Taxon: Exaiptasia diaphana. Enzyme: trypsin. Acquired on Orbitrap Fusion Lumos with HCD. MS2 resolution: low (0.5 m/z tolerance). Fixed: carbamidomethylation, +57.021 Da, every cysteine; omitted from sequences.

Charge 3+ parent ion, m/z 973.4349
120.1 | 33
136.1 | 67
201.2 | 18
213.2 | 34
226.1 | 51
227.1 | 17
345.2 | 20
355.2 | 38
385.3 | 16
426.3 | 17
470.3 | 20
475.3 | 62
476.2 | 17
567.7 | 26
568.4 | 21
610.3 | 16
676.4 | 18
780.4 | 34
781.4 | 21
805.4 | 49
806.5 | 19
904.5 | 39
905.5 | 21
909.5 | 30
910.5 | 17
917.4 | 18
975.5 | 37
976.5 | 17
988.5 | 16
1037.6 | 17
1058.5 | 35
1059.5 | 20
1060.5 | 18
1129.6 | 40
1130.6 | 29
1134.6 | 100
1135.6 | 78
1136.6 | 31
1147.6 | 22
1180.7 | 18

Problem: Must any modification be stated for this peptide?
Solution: The answer is no.

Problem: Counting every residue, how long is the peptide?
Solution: 24 residues long.

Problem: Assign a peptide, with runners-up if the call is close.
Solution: FDYIHEVATAPDFDYPQEFYDHAK
Confidence in the match: high

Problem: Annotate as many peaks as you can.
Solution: 120.1 imm(F), 136.1 imm(Y), 201.2 y2-NH3, 355.2 y3, 426.3 b3, 470.3 y4, 676.4 b5, 780.4 y6 or y12++, 805.4 b6, 806.5 b6 isotope, 904.5 b7, 905.5 b7 isotope, 909.5 y7, 910.5 y7 isotope, 975.5 b8, 976.5 b8 isotope, 1037.6 y8, 1058.5 b9-H2O, 1059.5 b9-H2O isotope, 1129.6 b10-H2O, 1130.6 b10-H2O isotope, 1134.6 y9, 1135.6 y9 isotope, 1147.6 b10